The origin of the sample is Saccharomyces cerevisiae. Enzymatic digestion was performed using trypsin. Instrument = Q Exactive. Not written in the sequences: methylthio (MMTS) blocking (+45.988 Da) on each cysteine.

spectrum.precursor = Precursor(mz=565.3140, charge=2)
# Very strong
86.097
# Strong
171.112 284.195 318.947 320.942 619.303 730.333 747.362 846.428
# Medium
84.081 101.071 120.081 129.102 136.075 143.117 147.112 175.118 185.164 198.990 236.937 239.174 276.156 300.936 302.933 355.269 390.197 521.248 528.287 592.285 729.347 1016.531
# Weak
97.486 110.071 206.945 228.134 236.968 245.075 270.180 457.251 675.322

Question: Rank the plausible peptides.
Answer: LGLVQTQNEK
Est. probability: 99%

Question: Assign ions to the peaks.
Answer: 84.081 imm. K-NH3 | 86.097 imm. L/I | 101.071 imm. Q | 129.102 y1-H2O | 143.117 a2 | 147.112 y1 | 171.112 b2 | 228.134 internal VQ | 270.180 internal GLV | 276.156 y2 | 284.195 b3 | 390.197 y3 | 619.303 y5 | 729.347 y6-H2O | 730.333 y6-NH3 | 747.362 y6 | 846.428 y7 | 1016.531 y9

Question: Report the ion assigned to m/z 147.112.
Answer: m/z 147.112 corresponds to y1, i.e. the last residue (K), charge 1+.

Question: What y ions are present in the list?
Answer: y1, y2, y3, y5, y6, y7 and y9.